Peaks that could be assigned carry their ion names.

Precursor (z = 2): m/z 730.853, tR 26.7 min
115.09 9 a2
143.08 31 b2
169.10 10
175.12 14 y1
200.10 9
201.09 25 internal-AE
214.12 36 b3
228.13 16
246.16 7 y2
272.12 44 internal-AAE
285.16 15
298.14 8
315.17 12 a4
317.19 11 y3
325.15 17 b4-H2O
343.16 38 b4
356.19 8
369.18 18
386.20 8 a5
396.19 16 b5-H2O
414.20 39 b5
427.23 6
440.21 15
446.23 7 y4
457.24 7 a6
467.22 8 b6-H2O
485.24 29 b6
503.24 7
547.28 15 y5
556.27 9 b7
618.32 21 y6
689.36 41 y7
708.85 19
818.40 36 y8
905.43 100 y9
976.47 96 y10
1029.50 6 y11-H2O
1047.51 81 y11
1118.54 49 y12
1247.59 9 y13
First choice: AAAEAAASEAATEAAR
Confidence: 0.99
Lower-ranked matches: none found
PTMs: none; Chemical formula: C58H97N19O25; Calculated mass: 1459.6903 Da; Protein's organism: Frankia alni; Neutral mass: 1459.691 Da; Residues whose order the peaks leave open: none

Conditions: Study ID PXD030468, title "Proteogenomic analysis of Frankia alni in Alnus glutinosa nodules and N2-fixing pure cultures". Taxon: Frankia alni. Experimental condition: strain: ACN14a. The peptides result from digestion with trypsin. The instrument in this experiment was Q Exactive HF.